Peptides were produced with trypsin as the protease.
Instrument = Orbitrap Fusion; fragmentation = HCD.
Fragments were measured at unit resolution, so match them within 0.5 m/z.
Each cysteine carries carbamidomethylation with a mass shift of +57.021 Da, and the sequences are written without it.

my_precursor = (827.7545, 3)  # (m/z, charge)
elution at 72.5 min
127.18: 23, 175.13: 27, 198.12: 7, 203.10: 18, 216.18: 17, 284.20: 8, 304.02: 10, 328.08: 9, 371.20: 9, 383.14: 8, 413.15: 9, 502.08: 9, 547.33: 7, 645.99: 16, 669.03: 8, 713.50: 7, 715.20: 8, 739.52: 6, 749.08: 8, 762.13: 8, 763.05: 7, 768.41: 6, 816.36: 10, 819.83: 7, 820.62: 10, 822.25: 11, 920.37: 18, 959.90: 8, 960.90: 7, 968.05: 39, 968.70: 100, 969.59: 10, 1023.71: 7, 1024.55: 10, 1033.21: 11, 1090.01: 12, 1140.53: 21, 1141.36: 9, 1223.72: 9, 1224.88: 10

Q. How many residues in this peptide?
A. It has 21 residues.

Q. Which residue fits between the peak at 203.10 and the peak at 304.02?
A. Measured gap 100.92 versus residue mass 101.05: a match to threonine (T).

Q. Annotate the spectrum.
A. 284.20 y2 | 383.14 y3 | 739.52 y6 | 1223.72 y10 | 669.03 y11^2 | 762.13 y12^2 | 819.83 y13^2 | 968.05 y16^2 | 645.99 y16^3 | 1090.01 y18^2 | 1140.53 y19^2 | 203.10 b2 | 304.02 b3 | 547.33 b5 | 1023.71 y17-H2O^2 | 920.37 b16-H2O^2 | 175.13 a2 | 816.36 a8

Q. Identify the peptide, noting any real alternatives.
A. AMTNEPSIDWLLENQDKIVHK (prob. 0.99)

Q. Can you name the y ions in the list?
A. y2, y3, y6, y10, y11, y12, y13, y16, y18 and y19.

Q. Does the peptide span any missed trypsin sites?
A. After K17; 1 in total.

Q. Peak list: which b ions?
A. b2, b3 and b5.

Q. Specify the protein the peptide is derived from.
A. Formaldehyde-activating enzyme (KEC54_17400, A0AAX3W9U8), residues 152 to 172; number of other genes with the same peptide: 1.